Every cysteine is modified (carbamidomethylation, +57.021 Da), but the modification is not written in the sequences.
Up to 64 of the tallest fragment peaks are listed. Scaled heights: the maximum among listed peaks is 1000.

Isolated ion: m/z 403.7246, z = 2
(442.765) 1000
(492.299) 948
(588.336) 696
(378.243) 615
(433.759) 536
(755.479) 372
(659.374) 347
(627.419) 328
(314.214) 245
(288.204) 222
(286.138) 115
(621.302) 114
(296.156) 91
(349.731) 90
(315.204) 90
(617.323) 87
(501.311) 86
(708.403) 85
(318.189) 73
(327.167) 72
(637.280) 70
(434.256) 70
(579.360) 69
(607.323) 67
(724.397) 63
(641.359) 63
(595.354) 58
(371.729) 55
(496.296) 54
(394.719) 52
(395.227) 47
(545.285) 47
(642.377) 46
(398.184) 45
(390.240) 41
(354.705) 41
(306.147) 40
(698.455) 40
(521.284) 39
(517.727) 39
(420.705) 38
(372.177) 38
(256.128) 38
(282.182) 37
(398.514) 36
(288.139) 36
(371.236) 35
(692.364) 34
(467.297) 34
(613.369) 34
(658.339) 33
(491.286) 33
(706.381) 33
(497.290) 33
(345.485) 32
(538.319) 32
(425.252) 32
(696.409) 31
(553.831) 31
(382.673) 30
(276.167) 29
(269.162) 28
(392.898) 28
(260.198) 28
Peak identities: 315.204 = y3 +APK, 501.311 = y5 +VS, 588.336 = y6 +S, 659.374 = y7 +A, 306.147 = b3 +FAS, 641.359 = y7-H2O, 288.139 = b3-H2O, 394.719 = p-H2O++
Peptide matches:
  FASVSAPK (prob. 0.95)
Mods: none
Molecular formula: C37H59N9O11
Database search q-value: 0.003

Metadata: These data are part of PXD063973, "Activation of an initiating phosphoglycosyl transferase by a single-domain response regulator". The sample was prepared from Myxococcus xanthus DK 1622. The sample: strain: DK1622 background; material: cells. Enzyme used for proteolysis: trypsin. MS/MS on Orbitrap Exploris 480, fragmentation by HCD.